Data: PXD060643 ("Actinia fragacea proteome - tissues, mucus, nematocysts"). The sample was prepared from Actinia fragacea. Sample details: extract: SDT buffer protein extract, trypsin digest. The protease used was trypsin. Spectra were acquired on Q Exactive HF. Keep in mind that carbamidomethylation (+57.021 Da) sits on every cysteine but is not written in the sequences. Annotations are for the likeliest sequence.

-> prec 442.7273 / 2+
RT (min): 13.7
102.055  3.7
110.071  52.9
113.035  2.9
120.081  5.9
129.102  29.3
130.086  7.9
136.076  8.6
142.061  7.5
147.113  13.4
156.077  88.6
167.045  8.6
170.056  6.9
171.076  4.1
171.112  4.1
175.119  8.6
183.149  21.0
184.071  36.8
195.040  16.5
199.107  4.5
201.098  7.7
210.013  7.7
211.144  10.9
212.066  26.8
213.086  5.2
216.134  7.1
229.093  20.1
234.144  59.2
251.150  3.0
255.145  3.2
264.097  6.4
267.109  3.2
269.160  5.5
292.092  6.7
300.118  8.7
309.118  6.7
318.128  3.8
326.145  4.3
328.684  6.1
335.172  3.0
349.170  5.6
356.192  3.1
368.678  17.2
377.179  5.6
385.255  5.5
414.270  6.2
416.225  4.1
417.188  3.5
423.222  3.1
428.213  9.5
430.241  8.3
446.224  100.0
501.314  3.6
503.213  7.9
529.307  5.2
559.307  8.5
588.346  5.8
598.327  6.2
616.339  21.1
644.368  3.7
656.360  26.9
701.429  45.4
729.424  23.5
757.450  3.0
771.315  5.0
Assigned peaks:
| m/z | ion |
|---|---|
| 147.113 | y1 |
| 234.144 | y2 |
| 349.170 | y3 |
| 446.224 | y4 |
| 559.307 | y5 |
| 656.360 | y6 |
| 328.684 | y6 2+ |
| 229.093 | b2 |
| 326.145 | b3 |
| 129.102 | y1-H2O |
| 130.086 | y1-NH3 |
| 216.134 | y2-H2O |
| 428.213 | y4-H2O |
| 212.066 | b2-NH3 |
| 309.118 | b3-NH3 |
| 201.098 | a2 |
| 300.118 | PDS internal |
| 423.222 | PIPD internal |
Call: NNPIPDSK (confident, 99%)
Chemical formula: C37H61N11O14 | Precursor error: +0.1 ppm | Share of listed intensity explained: 40% | Cleavages seen: 6 of 7 | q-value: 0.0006 | Measured neutral mass: 883.440 Da | Stretches of unproven order: none